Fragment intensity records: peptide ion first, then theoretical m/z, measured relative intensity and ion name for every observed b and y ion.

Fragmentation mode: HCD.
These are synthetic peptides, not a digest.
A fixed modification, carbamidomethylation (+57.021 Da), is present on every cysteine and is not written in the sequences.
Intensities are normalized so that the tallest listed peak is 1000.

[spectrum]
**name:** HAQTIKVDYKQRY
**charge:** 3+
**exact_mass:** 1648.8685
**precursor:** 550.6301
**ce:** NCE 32
Ion m/z	Rel. Int.	assignment
182.081	300	y1
209.103	260	b2
297.672	40	y4++
337.162	100	b3
338.182	90	y2
340.198	10	b6++
379.203	220	y5++
389.732	100	b7++
436.717	80	y6++
438.210	110	b4
447.246	140	b8++
466.241	160	y3
486.251	110	y7++
550.298	770	y8++
551.294	1000	b5
592.825	40	b10++
594.336	150	y4
606.840	20	y9++
657.364	60	y10++
679.389	40	b6
721.394	100	y11++
734.905	20	b12++
756.912	250	y12++
757.399	380	y5
872.426	260	y6
893.484	40	b8
971.495	140	y7
1099.589	50	y8

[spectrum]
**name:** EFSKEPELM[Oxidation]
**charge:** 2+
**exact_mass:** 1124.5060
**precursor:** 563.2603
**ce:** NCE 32
Ion m/z	Rel. Int.	assignment
166.053	1000	y1
277.118	40	b2
279.137	370	y2
492.245	30	b4
505.233	330	y4
621.288	70	b5
634.275	20	y5
718.341	20	b6
762.370	50	y6
847.383	40	b7
849.402	200	y7
960.467	40	b8
996.471	30	y8

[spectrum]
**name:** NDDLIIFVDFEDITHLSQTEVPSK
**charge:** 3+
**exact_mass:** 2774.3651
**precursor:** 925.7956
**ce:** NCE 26
Ion m/z	Rel. Int.	assignment
147.113	31	y1
230.077	458	b2
234.145	31	y2
331.198	865	y3
345.104	802	b3
430.266	125	y4
458.188	833	b4
559.309	21	y5
563.299	10	y10++
571.272	375	b5
613.822	10	y11++
660.356	42	y6
670.364	21	y12++
684.356	73	b6
727.878	21	y13++
788.415	31	y7
792.399	21	y14++
831.425	21	b7
865.933	94	y15++
875.447	104	y8
923.447	219	y16++
972.981	271	y17++
988.531	52	y9
1046.515	698	y18++
1103.057	1000	y19++
1125.590	83	y10
1159.599	365	y20++
1216.141	73	y21++
1226.638	94	y11
1273.655	62	y22++
1339.722	21	y12
1454.749	31	y13
1583.791	21	y14
1730.859	10	y15
1845.886	21	y16

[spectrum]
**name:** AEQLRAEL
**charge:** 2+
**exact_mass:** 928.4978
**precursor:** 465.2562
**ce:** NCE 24
Ion m/z	Rel. Int.	assignment
132.102	240	y1
201.087	650	b2
261.145	20	y2
299.669	30	b5++
329.146	190	b3
332.182	30	y3
335.188	20	b6++
365.216	250	y6++
399.709	180	b7++
429.738	80	y7++
442.230	30	b4
488.283	240	y4
598.331	190	b5
601.367	430	y5
669.368	100	b6
729.425	1000	y6
798.410	310	b7
858.468	40	y7

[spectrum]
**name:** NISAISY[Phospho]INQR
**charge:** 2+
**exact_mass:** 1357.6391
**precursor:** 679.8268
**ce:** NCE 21
Ion m/z	Rel. Int.	assignment
175.119	50	y1
228.134	690	b2
303.178	30	y2
315.166	90	b3
386.203	230	b4
417.220	110	y3
487.229	50	y7++
499.287	240	b5
530.305	120	y4
566.263	320	y9++
586.320	80	b6
622.805	60	y10++
773.334	210	y5
829.349	40	b7
860.366	850	y6
942.433	50	b8
973.450	480	y7
1044.487	280	y8
1056.476	20	b9
1131.519	1000	y9
1184.535	30	b10

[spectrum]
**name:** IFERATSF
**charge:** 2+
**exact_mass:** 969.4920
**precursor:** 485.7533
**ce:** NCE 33
Ion m/z	Rel. Int.	assignment
166.086	300	y1
253.118	130	y2
261.160	60	b2
546.303	30	b4
581.304	110	y5
617.341	30	b5
710.347	720	y6
718.388	100	b6
805.420	100	b7
857.415	1000	y7

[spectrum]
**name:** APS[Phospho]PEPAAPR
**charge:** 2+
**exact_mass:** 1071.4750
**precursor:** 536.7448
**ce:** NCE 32
Ion m/z	Rel. Int.	assignment
169.097	140	b2
175.119	40	y1
256.153	210	y5++
272.172	90	y2
336.096	180	b3
343.209	40	y3
369.201	110	y7++
414.246	30	y4
501.226	250	y9++
511.299	1000	y5
562.191	60	b5
640.341	90	y6
737.394	500	y7
904.392	70	y8

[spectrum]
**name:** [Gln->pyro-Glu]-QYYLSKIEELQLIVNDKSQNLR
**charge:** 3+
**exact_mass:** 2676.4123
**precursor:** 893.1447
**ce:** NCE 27
Ion m/z	Rel. Int.	assignment
175.119	150	y1
288.203	60	y2
373.219	280	y6++
402.246	70	y3
430.733	90	y7++
438.166	630	b3
487.754	270	y8++
530.305	70	y4
537.289	390	y9++
551.250	380	b4
569.277	80	b9++
593.831	260	y10++
617.337	420	y5
625.819	250	b10++
638.282	280	b5
650.373	210	y11++
689.848	200	b11++
714.402	120	y12++
745.432	300	y6
746.390	280	b12++
770.944	130	y13++
802.932	100	b13++
835.465	160	y14++
860.458	290	y7
879.461	340	b7
899.987	520	y15++
956.529	800	y16++
974.501	1000	y8
1008.504	160	b8
1020.576	320	y17++
1064.092	650	y18++
1073.570	970	y9
1074.565	440	b18++
1137.546	380	b9
1186.654	410	y10
1250.630	140	b10
1299.738	140	y11
1378.689	260	b11
1491.773	160	b12
1604.857	60	b13

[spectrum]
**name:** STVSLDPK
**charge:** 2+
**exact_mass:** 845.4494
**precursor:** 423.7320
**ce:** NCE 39
Ion m/z	Rel. Int.	assignment
147.113	160	y1
189.087	110	b2
244.166	1000	y2
359.193	20	y3
559.309	80	y5
658.377	40	y6

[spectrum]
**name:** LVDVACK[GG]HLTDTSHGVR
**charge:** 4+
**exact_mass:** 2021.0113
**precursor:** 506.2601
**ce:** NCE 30
Ion m/z	Rel. Int.	assignment
175.119	50	y1
213.160	160	b2
234.638	50	y4++
278.154	10	y5++
328.187	80	b3
328.677	100	y6++
331.209	80	y3
386.191	10	y7++
436.715	50	y8++
455.573	20	y11+++
456.231	20	b11+++
468.268	90	y4
489.914	10	b12+++
493.257	20	y9++
508.916	70	y12+++
532.595	410	y13+++
555.300	50	y5
561.786	120	y10++
565.618	190	y14+++
603.960	410	y15+++
636.983	70	y16+++
656.347	100	y6
682.855	130	y11++
734.367	30	b12++
762.870	320	y12++
771.374	100	y7
798.389	1000	y13++
847.923	90	y14++
872.422	170	y8
905.437	110	y15++
985.506	60	y9
1122.565	50	y10

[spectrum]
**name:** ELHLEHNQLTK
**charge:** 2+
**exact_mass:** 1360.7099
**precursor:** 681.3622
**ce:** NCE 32
Ion m/z	Rel. Int.	assignment
147.113	264	y1
248.160	434	y2
361.245	132	y3
380.193	642	b3
437.214	57	b7++
489.303	38	y4
493.277	151	b4
501.244	358	b8++
557.786	94	b9++
560.299	1000	y9++
603.346	151	y5
608.309	57	b10++
616.841	76	y10++
622.320	170	b5
740.405	264	y6
759.378	94	b6
869.448	453	y7
873.421	76	b7
982.532	434	y8
1001.480	94	b8
1114.564	132	b9
1119.591	132	y9